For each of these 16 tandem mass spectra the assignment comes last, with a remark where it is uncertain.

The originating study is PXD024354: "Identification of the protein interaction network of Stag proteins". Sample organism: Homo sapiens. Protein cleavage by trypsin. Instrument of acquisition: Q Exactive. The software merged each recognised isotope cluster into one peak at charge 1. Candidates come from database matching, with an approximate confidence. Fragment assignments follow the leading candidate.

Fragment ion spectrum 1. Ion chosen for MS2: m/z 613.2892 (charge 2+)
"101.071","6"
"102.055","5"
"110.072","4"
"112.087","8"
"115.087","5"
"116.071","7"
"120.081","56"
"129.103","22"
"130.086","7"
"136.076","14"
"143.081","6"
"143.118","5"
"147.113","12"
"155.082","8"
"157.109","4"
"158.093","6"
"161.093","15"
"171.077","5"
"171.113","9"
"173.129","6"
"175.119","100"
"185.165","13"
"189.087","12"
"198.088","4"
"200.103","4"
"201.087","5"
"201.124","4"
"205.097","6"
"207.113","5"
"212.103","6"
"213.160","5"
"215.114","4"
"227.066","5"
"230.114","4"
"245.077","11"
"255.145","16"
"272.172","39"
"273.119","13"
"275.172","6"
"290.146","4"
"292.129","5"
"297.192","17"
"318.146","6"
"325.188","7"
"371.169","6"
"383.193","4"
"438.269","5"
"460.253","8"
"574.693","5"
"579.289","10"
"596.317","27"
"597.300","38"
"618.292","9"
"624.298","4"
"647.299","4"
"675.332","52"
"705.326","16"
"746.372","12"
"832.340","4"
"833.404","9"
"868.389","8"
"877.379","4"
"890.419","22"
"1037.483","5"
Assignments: 147.113 y1; 275.172 y3; 675.332 y7; 746.372 y8; 833.404 y9; 890.419 y10; 1037.483 y11; 189.087 b2; 129.103 y1-H2O; 130.086 y1-NH3; 201.124 y2-NH3; 171.077 b2-H2O; 318.146 b3-H2O; 161.093 a2; 292.129 internal-SFG; 102.055 imm. E; 120.081 imm. F
Best match: TSFGSAPSSEGAK
Match confidence: near certain, 99%
Share of listed intensity explained: 33%
Cleavages seen: 7 of 12
Source protein: Protein PRRC2C (PRRC2C, Q9Y520)
Residues: 2028-2040
Species: Homo sapiens
Order not fixed by the main ion series: T1-S2, P7-E10, G11-A12

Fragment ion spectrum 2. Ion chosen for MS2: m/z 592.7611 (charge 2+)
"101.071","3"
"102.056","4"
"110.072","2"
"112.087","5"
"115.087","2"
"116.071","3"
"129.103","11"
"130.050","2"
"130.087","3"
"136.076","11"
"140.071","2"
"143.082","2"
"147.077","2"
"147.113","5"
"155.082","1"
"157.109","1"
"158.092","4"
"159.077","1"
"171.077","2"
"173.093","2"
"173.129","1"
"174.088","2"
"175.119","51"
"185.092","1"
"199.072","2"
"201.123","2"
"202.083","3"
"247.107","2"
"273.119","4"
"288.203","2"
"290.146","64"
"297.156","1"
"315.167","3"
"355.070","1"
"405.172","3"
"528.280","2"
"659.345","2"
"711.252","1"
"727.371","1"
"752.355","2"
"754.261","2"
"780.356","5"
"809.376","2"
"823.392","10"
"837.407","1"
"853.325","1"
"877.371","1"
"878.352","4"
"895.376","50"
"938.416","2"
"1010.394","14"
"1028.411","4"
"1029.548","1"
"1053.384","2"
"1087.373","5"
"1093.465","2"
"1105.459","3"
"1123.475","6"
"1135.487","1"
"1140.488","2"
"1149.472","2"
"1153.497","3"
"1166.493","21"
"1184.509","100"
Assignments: 175.119 y1; 290.146 y2; 405.172 y3; 202.083 b2; 315.167 b3; 780.356 b8; 895.376 b9; 1010.394 b10; 157.109 y1-H2O; 158.092 y1-NH3; 273.119 y2-NH3; 754.261 y7-NH3; 853.325 y8-NH3; 297.156 b3-H2O; 877.371 b9-H2O; 878.352 b9-NH3; 174.088 a2; 752.355 a8; 1184.509 parent; 159.077 internal-TG; 173.129 internal-SL-CO; 201.123 internal-SL; 112.087 imm. R-NH3
Best match: NSLVTGGEDDR with a sodium ion in place of a proton (+21.982 Da) (unlocalised)
Match confidence: very likely, 90%
Source protein: Cohesin subunit SA-1 (STAG1, Q8WVM7)
Residues: 1050-1060
Species: Homo sapiens

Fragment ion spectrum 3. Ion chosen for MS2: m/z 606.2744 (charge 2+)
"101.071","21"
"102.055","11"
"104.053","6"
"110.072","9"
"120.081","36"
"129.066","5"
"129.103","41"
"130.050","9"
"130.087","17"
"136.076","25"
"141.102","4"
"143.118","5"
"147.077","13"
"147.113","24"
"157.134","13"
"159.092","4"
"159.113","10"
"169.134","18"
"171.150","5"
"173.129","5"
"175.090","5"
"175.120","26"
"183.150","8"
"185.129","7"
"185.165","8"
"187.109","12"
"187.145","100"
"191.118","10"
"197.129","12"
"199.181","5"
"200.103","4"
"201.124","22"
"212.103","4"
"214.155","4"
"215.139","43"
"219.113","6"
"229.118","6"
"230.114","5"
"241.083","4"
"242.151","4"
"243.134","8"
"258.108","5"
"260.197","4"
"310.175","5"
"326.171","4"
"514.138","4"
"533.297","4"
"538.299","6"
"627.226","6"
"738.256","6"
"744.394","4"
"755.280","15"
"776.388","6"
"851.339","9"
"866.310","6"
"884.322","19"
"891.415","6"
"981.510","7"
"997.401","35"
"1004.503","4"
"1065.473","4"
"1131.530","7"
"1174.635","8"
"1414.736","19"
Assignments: 147.077 y1; 514.138 y4; 627.226 y5; 755.280 y6; 884.322 y7; 997.401 y8; 215.139 b2; 1065.473 b9; 129.066 y1-H2O; 130.050 y1-NH3; 738.256 y6-NH3; 866.310 y7-H2O; 197.129 b2-H2O; 187.145 a2; 101.071 imm. Q; 102.055 imm. E
Best match: TLLEQLDDDQ with a sodium ion in place of a proton (+21.982 Da); the site is not settled
Match confidence: very likely, 90%
Source protein: Pre-mRNA-processing factor 40 homolog A (PRPF40A, O75400)
Residues: 948-957
Species: Homo sapiens

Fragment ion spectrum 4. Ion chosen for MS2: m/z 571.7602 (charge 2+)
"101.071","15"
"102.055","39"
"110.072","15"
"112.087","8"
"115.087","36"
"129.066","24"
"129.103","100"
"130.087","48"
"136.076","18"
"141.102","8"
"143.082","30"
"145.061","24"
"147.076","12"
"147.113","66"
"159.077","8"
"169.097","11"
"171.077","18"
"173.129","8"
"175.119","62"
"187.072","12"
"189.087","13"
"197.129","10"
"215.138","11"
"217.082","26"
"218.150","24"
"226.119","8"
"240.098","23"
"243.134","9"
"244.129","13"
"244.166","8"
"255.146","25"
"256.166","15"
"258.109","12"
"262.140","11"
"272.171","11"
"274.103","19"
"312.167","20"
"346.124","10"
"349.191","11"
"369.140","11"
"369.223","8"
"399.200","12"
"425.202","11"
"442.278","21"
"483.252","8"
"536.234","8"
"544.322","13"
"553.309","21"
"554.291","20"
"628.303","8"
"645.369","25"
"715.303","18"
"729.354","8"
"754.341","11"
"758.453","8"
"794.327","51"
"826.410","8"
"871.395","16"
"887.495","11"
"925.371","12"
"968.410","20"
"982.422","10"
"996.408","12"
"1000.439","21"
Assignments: 147.113 y1; 218.150 y2; 349.191 y3; 715.303 y7; 871.395 y9; 1000.439 y10; 143.082 b2; 794.327 b9; 925.371 b10; 996.408 b11; 129.103 y1-H2O; 130.087 y1-NH3; 982.422 y10-H2O; 115.087 a2; 244.129 a3; 968.410 a11; 240.098 internal-AEG-H2O; 258.109 internal-AEG; 102.055 imm. E
Best match: AAEGVSAADMAK and a sodium ion in place of a proton (+21.982 Da), position not fixed by the fragments
Match confidence: very likely, 90%
Source protein: RNA-binding protein 28 (RBM28, Q9NW13)
Residues: 454-465
Species: Homo sapiens

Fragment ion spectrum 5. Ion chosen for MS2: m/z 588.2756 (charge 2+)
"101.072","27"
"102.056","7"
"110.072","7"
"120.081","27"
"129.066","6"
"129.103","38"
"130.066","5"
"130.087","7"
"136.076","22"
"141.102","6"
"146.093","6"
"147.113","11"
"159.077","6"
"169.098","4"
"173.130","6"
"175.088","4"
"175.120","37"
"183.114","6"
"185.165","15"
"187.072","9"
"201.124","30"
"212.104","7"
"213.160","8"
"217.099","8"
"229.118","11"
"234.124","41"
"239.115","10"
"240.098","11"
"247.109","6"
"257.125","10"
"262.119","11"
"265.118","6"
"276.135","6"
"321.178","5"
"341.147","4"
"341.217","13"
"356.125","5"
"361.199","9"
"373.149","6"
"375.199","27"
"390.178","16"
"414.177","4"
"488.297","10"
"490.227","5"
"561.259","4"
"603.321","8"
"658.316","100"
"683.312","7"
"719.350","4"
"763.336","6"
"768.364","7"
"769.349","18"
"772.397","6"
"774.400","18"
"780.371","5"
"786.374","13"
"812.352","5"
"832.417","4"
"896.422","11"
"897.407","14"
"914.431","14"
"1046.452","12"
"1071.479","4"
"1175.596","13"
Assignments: 175.120 y1; 375.199 y3; 490.227 y4; 561.259 y5; 658.316 y6; 786.374 y7; 914.431 y8; 262.119 b2; 390.178 b3; 768.364 y7-H2O; 769.349 y7-NH3; 896.422 y8-H2O; 897.407 y8-NH3; 373.149 b3-NH3; 234.124 a2; 141.102 internal-PA-CO; 159.077 internal-AD-CO; 169.098 internal-PA; 187.072 internal-AD; 257.125 internal-QQ; 276.135 internal-FQ; 101.072 imm. Q; 102.056 imm. E; 120.081 imm. F
Best match: NFQQPADAER
Match confidence: near certain, 99%
Share of listed intensity explained: 53%
Cleavages seen: 7 of 9
Order not fixed by the main ion series: N1-F2, A8-E9

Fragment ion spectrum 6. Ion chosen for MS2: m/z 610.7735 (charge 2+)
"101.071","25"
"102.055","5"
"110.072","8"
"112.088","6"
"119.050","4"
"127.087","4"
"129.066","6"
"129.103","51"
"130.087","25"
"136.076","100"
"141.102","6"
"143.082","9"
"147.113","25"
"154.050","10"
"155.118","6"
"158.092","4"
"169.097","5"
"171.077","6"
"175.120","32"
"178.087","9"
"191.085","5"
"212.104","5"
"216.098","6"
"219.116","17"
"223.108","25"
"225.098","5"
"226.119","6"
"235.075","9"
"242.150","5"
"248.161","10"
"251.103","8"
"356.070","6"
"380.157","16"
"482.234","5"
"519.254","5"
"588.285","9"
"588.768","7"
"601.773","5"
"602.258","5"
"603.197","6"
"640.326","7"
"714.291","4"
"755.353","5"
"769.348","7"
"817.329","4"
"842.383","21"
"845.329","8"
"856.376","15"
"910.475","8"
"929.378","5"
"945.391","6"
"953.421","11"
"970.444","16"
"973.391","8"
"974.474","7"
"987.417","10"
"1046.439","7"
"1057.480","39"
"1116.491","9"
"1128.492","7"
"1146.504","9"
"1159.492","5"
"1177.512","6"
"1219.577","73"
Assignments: 147.113 y1; 248.161 y2; 640.326 y5; 755.353 y6; 842.383 y7; 970.444 y8; 1057.480 y9; 251.103 b2; 845.329 b7; 973.391 b8; 129.103 y1-H2O; 130.087 y1-NH3; 953.421 y8-NH3; 223.108 a2; 817.329 a7; 945.391 a8; 601.773 parent-H2O²⁺; 602.258 parent-NH3²⁺; 101.071 imm. Q; 136.076 imm. Y
Best match: YSQSDLEQTK with a sodium ion in place of a proton (+21.982 Da); the site is not settled
Match confidence: very likely, 90%
Source protein: Structural maintenance of chromosomes protein 1A (SMC1A, Q14683)
Residues: 714-723
Species: Homo sapiens

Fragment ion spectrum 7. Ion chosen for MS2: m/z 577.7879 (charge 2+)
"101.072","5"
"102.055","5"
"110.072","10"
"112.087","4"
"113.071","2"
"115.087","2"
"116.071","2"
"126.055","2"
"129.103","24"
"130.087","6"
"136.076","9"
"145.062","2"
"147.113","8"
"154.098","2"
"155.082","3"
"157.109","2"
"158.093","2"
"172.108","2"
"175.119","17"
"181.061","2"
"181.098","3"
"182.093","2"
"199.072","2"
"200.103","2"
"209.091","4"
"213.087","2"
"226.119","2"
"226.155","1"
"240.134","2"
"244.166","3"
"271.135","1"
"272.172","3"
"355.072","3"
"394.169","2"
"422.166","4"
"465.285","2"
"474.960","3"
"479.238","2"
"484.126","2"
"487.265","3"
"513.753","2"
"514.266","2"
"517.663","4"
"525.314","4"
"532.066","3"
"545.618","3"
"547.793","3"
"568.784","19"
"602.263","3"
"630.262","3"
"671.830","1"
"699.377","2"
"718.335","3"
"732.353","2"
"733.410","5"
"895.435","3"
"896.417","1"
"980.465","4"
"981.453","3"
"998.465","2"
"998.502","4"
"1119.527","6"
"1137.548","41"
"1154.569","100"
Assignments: 175.119 y1; 525.314 y5; 733.410 y7; 513.753 y10²⁺; 200.103 b2; 422.166 b4; 630.262 b6; 980.465 b10; 157.109 y1-H2O; 158.093 y1-NH3; 182.093 b2-H2O; 101.072 a1; 172.108 a2; 394.169 a4; 602.263 a6; 568.784 parent-H2O²⁺; 1154.569 parent; 110.072 imm. H; 112.087 imm. R-NH3
Best match: QAAEAHPPVGR with a sodium ion in place of a proton (+21.982 Da) (unlocalised)
Match confidence: toss-up, 50%

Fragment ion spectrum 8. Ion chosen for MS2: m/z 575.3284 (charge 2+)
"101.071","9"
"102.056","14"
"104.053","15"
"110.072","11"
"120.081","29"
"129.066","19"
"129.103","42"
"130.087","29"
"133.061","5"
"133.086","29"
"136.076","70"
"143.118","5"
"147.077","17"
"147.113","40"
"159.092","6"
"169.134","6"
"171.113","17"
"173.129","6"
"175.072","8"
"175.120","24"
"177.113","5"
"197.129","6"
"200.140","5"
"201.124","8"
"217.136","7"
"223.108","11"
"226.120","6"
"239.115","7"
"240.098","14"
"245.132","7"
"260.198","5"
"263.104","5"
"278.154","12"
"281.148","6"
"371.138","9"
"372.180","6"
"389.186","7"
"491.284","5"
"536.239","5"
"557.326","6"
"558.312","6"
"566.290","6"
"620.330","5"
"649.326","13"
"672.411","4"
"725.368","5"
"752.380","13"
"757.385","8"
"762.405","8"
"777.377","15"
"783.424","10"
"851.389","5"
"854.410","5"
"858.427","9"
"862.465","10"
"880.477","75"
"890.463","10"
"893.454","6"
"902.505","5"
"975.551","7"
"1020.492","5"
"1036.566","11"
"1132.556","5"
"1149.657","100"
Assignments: 147.113 y1; 260.198 y2; 783.424 y7; 880.477 y8; 1036.566 y10; 171.113 b2; 777.377 b8; 890.463 b9; 129.103 y1-H2O; 130.087 y1-NH3; 862.465 y8-H2O; 143.118 a2; 1149.657 parent
Best match: IGVPSATEIIK plus a sodium ion in place of a proton (+21.982 Da), site not determined
Match confidence: very likely, 90%
Source protein: Nucleolar RNA helicase 2 (DDX21, Q9NR30)
Residues: 563-573
Species: Homo sapiens

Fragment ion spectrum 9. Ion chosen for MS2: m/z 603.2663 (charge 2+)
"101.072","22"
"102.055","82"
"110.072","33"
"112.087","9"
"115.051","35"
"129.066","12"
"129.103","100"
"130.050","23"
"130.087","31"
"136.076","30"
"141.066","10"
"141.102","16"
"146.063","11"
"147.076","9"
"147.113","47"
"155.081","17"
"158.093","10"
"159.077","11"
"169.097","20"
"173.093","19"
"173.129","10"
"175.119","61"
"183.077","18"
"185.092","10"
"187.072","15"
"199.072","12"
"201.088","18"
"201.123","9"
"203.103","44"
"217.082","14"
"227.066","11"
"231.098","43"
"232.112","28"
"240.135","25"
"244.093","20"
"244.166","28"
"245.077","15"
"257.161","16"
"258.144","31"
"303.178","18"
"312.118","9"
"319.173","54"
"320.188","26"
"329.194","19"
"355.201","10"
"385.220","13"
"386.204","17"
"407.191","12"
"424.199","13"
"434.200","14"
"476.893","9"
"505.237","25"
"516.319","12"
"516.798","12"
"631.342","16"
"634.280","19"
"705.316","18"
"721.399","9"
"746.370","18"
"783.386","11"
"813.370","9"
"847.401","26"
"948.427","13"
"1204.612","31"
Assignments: 147.113 y1; 516.319 y4; 631.342 y5; 746.370 y6; 115.051 b2; 244.093 b3; 129.103 y1-H2O; 130.087 y1-NH3; 257.161 y2-H2O; 258.144 y2-NH3; 385.220 y3-H2O; 386.204 y3-NH3; 101.072 imm. Q; 102.055 imm. E
Best match: GGEDTN(+0.98)DLQQK
Match confidence: near certain, 99%
Share of listed intensity explained: 33%
Cleavages seen: 6 of 10
Source protein: Protein Wiz (WIZ, O95785)
Residues: 1550-1560
Species: Homo sapiens
Order not fixed by the main ion series: D4-T5, L8-Q10

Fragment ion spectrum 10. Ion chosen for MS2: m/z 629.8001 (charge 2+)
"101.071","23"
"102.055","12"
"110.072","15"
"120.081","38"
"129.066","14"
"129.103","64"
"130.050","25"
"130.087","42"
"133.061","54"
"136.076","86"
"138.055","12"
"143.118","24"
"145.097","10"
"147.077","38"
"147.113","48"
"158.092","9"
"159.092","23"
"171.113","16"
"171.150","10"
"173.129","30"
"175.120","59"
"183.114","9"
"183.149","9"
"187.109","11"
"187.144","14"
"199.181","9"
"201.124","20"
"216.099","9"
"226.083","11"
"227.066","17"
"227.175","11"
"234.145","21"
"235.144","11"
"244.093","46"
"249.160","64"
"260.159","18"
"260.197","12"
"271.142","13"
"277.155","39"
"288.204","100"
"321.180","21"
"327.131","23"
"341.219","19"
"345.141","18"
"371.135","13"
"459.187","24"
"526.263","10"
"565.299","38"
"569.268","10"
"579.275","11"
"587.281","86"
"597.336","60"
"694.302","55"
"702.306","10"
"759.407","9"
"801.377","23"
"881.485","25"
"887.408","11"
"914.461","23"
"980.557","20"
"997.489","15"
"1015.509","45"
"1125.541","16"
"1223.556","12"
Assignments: 147.113 y1; 234.145 y2; 321.180 y3; 565.299 y5; 702.306 y6; 801.377 y7; 914.461 y8; 1015.509 y9; 244.093 b2; 345.141 b3; 694.302 b6; 129.103 y1-H2O; 130.087 y1-NH3; 997.489 y9-H2O; 226.083 b2-H2O; 227.066 b2-NH3; 327.131 b3-H2O; 216.099 a2; 101.071 imm. Q; 120.081 imm. F
Best match: DQTIVDPFSSK plus a sodium ion in place of a proton (+21.982 Da), site not determined
Match confidence: very likely, 90%
Source protein: Structural maintenance of chromosomes protein 3 (SMC3, Q9UQE7)
Residues: 16-26
Species: Homo sapiens

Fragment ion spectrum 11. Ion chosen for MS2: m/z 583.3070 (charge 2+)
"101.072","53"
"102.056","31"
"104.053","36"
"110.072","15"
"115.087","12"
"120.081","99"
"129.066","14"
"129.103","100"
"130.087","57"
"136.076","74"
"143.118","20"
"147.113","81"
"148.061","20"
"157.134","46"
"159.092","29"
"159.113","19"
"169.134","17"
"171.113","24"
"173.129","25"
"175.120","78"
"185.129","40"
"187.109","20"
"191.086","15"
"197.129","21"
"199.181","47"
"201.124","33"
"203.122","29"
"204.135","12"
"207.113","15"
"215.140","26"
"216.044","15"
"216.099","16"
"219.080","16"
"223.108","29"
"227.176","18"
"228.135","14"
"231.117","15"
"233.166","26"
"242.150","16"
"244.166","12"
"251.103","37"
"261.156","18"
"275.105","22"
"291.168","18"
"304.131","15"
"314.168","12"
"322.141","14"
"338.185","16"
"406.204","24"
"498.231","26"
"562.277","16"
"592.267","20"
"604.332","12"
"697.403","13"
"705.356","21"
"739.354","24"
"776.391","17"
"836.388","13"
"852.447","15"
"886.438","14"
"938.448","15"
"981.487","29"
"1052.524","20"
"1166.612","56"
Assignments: 147.113 y1; 739.354 y6; 852.447 y7; 981.487 y8; 1052.524 y9; 185.129 b2; 314.168 b3; 129.103 y1-H2O; 130.087 y1-NH3; 157.134 a2; 101.072 imm. Q; 102.056 imm. E
Best match: LAELEEALQK plus a sodium ion in place of a proton (+21.982 Da), site not determined
Match confidence: very likely, 90%
Source protein: Keratin, type II cytoskeletal 5 (KRT5, P13647)
Residues: 432-441
Species: Homo sapiens

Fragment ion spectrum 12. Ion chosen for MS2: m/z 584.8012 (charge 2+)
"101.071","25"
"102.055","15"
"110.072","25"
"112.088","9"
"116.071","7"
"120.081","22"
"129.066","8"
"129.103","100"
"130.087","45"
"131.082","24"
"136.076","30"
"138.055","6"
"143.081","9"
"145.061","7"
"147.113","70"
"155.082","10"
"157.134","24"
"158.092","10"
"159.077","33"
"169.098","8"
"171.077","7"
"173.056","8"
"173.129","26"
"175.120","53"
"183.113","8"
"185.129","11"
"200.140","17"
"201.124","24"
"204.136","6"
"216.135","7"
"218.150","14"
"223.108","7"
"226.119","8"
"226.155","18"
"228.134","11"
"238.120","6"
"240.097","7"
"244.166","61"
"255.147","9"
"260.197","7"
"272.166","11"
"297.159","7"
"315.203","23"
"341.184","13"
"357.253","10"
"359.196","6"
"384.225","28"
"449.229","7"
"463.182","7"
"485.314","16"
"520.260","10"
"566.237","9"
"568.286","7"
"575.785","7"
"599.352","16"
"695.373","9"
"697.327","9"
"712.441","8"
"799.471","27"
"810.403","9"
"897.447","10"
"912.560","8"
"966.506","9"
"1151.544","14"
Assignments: 147.113 y1; 218.150 y2; 315.203 y3; 697.327 y6; 810.403 y7; 897.447 y8; 449.229 y8²⁺; 159.077 b2; 272.166 b3; 359.196 b4; 129.103 y1-H2O; 130.087 y1-NH3; 200.140 y2-H2O; 201.124 y2-NH3; 384.225 y4-H3PO4; 599.352 y6-H3PO4; 712.441 y7-H3PO4; 799.471 y8-H3PO4; 912.560 y9-H3PO4; 341.184 b4-H2O; 131.082 a2; 244.166 a3; 157.134 internal-AL-CO; 169.098 internal-PA; 185.129 internal-AL; 216.135 internal-SK
Best match: SALSLSKS(+79.97)PAK
Match confidence: very likely, 95%
Share of listed intensity explained: 57%
Cleavages seen: 7 of 10
Order not fixed by the main ion series: S1-A2, S6-S8

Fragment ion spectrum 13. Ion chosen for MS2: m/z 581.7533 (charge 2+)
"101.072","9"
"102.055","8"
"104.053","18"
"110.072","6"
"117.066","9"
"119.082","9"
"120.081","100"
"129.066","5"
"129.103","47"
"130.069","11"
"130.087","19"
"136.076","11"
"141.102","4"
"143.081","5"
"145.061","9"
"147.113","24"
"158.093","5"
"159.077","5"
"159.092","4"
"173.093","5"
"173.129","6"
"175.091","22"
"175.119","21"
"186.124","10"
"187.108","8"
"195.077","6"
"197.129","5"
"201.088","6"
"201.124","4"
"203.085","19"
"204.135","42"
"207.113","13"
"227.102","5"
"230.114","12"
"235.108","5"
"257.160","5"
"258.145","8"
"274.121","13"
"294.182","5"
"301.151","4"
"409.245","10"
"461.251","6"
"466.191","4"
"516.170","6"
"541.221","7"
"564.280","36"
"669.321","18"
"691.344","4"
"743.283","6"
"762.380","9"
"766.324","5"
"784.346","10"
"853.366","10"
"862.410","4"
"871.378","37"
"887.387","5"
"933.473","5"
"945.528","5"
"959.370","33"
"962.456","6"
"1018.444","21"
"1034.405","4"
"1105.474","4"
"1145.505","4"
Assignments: 147.113 y1; 204.135 y2; 784.346 y8; 871.378 y9; 1018.444 y10; 1105.474 y11; 145.061 b2; 516.170 b5; 959.370 b10; 129.103 y1-H2O; 130.087 y1-NH3; 186.124 y2-H2O; 187.108 y2-NH3; 301.151 y3-H2O; 853.366 y9-H2O; 274.121 b3-H2O; 117.066 a2; 159.077 internal-TG; 207.113 internal-SF-CO; 235.108 internal-SF; 120.081 imm. F
Best match: GSFSDTGLGDGK with a sodium ion in place of a proton (+21.982 Da); the site is not settled
Match confidence: very likely, 90%
Source protein: Thyroid hormone receptor-associated protein 3 (THRAP3, Q9Y2W1)
Residues: 376-387
Species: Homo sapiens

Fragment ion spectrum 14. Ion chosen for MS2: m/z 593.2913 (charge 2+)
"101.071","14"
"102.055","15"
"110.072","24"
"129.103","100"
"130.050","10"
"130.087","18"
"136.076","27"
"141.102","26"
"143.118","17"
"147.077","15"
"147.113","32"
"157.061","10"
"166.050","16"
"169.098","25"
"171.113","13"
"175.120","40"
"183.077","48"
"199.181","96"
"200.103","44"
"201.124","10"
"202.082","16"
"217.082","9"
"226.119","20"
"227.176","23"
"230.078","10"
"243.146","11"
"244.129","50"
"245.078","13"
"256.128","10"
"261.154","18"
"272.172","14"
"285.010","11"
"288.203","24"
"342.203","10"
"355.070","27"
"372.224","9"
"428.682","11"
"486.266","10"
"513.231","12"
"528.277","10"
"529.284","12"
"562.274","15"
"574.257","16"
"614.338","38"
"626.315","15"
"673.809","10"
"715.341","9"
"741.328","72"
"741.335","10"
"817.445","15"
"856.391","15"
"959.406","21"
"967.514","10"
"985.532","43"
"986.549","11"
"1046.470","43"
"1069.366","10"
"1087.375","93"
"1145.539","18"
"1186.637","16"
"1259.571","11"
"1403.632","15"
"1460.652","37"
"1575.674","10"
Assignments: 147.077 y1; 244.129 y2; 372.224 y3; 486.266 y4; 715.341 y6; 959.406 y8; 227.176 b2; 342.203 b3; 130.050 y1-NH3; 226.119 y2-H2O; 199.181 a2; 101.071 imm. Q; 102.055 imm. E
Best match: ILDENDNKPQ
Match confidence: very likely, 95%
Share of listed intensity explained: 20%
Cleavages seen: 7 of 9
Source protein: Protocadherin Fat 1 (FAT1, Q14517)
Residues: 1235-1244
Species: Homo sapiens
Order not fixed by the main ion series: N5-D6

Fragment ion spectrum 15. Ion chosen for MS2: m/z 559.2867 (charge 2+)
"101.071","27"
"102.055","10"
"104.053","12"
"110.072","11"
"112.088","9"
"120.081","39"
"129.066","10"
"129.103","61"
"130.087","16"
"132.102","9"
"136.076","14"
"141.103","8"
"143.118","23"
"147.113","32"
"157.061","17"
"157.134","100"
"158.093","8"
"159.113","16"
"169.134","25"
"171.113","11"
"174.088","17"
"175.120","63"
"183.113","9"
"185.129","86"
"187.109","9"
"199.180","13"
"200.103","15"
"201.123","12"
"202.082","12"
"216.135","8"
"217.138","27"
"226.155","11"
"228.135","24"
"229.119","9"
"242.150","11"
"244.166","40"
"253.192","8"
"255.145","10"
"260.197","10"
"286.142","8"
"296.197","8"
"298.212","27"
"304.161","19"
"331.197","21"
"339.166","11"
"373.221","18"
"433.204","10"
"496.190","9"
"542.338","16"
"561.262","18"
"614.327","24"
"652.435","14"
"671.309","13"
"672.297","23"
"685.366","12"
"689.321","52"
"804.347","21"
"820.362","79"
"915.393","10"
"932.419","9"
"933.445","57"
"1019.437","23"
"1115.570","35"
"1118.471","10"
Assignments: 175.120 y1; 304.161 y2; 433.204 y3; 561.262 y4; 689.321 y5; 820.362 y6; 933.445 y7; 185.129 b2; 298.212 b3; 685.366 b6; 158.093 y1-NH3; 671.309 y5-H2O; 672.297 y5-NH3; 157.134 a2; 101.071 imm. Q; 102.055 imm. E; 104.053 imm. M; 112.088 imm. R-NH3
Best match: ALLMQQEER
Match confidence: near certain, 99%
Share of listed intensity explained: 45%
Cleavages seen: 7 of 8
Source protein: Splicing factor 3B subunit 2 (SF3B2, Q13435)
Residues: 155-163
Species: Homo sapiens
Order not fixed by the main ion series: A1-L2

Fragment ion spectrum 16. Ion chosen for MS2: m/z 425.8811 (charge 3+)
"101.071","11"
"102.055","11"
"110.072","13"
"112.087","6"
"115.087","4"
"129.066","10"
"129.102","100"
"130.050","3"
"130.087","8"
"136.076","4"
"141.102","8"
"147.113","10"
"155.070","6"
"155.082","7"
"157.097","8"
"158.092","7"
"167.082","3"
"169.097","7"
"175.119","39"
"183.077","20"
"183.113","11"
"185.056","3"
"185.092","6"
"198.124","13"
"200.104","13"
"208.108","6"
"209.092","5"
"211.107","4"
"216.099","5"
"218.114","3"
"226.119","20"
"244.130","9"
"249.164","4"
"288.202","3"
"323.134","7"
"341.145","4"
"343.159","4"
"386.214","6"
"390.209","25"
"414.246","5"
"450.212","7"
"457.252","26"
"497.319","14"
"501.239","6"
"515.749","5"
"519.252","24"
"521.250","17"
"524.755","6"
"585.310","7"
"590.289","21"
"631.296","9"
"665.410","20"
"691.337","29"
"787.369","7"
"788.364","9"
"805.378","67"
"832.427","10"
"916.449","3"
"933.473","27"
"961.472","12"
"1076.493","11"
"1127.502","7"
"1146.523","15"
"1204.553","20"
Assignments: 175.119 y1; 390.209 y3; 519.252 y4; 590.289 y5; 691.337 y6; 805.378 y7; 933.473 y8; 524.755 y9²⁺; 343.159 b3; 158.092 y1-NH3; 501.239 y4-H2O; 787.369 y7-H2O; 916.449 y8-NH3; 515.749 y9-H2O²⁺; 211.107 b2-NH3; 101.071 imm. Q; 102.055 imm. E; 112.087 imm. R-NH3
Best match: INN(+0.98)KNTAESQR
Match confidence: very likely, 95%
Share of listed intensity explained: 37%
Cleavages seen: 8 of 10
Source protein: CCAAT/enhancer-binding protein zeta (CEBPZ, Q03701)
Residues: 123-133
Species: Homo sapiens
Order not fixed by the main ion series: I1-N2, S9-Q10